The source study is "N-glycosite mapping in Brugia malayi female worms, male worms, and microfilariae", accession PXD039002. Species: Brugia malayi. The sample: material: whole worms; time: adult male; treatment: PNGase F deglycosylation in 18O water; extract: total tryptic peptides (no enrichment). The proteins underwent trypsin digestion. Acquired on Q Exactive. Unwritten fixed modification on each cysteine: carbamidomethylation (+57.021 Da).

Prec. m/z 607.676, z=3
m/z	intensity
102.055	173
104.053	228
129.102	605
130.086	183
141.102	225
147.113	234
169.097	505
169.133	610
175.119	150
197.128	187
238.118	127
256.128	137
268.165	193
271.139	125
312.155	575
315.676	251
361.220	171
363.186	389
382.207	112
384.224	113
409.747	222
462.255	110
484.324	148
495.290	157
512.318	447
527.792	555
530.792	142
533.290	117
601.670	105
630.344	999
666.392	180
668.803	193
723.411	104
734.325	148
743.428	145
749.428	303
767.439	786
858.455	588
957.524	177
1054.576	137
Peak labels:
147.11,y1+ +K
363.19,y3+ +SE
462.26,y4+ +V
533.29,y5+ +A
630.34,y6+ +P
315.68,y6++
743.43,y7+ +L
858.46,y8+ +D
957.52,y9+ +V
1054.58,y10+ +P
527.79,y10++
512.32,b5+
666.39,b7+ +PG
767.44,b8+ +T
384.22,b8++
129.10,y1-H2O+
130.09,y1-NH3+
169.10,b2-NH3+
268.17,b3-NH3+
382.21,b4-NH3+
495.29,b5-NH3+
749.43,b8-H2O+
530.79,b11-H2O++
484.32,a5+
601.67,parent-H2O+++
169.13,int PV-CO
197.13,int PV
238.12,int PGT-H2O
256.13,int PGT
271.14,int GVN
312.16,int PVD
102.06,immonium E
Proposed peptides:
1. KGVNLPGTPVDLPAVSEK (high, 99%)
PTMs: none | Elemental formula: C81H137N21O26 | Calculated mass: 1820.0044 Da | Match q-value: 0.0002 | Protein's organism: Brugia malayi | Neutral mass: 1820.006 Da